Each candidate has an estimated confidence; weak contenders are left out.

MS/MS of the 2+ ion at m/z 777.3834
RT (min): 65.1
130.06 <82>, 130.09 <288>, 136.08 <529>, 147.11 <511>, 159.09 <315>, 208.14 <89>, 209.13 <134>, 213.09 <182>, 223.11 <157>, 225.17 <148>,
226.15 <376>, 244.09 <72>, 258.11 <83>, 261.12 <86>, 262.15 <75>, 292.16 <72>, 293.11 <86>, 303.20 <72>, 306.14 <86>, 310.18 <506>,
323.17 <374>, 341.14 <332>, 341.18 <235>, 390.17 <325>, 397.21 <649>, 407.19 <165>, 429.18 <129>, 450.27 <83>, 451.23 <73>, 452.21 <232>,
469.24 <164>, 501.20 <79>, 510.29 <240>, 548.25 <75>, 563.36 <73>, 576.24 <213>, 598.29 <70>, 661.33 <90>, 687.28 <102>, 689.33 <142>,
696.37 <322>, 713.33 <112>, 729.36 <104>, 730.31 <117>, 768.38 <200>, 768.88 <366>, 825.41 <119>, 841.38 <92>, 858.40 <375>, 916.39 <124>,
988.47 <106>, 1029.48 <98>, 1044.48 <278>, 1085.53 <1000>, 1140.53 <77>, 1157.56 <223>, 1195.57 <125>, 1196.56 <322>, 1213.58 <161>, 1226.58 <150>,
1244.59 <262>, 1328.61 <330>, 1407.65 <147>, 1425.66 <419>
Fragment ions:
130.09	y1-NH3
136.08	immonium Y
147.11	y1
159.09	immonium W
208.14	b2-H2O
209.13	b2-NH3
213.09	int PD
226.15	b2
244.09	int DQ
261.12	int PY
292.16	y2-H2O
293.11	int YE
310.18	y2
323.17	b3-H2O
341.14	int PDQ
341.18	b3
390.17	int PYE
397.21	y3
451.23	b4-H2O
452.21	b4-NH3
469.24	b4
510.29	y4
576.24	int PYEW
598.29	y9-H2O^2
689.33	int PYEWL
696.37	y5
713.33	y11^2
729.36	b6
768.38	precursor-H2O^2
768.88	precursor-NH3^2
825.41	y6
841.38	b7-NH3
858.40	b7
988.47	y7
1044.48	b8
1085.53	y8
1140.53	b9-NH3
1157.56	b9
1195.57	y9-H2O
1196.56	y9-NH3
1213.58	y9
1226.58	b10-H2O
1244.59	b10
1328.61	y10
1407.65	b11
1425.66	y11
First choice: KPDQPYEWLSYK
P(correct): 0.99
Elemental formula: C74H104N16O21
Explained intensity: 86%
Bonds covered: 11 of 11
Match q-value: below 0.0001
Protein: Long-chain-fatty-acid--CoA ligase 1 (ACSL1, P33121)
Location: 113-124
Protein's organism: Homo sapiens
Precursor neutral mass: 1552.752 Da

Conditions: In terms of species, the sample is from Homo sapiens. Experimental condition: material: retinal pigment epithelium, organelle-enriched fraction; clinical group: early AMD (Minnesota Grading System stage 2). Peptides were generated by digestion with trypsin. Measurements were performed with Orbitrap Fusion Lumos as the instrument.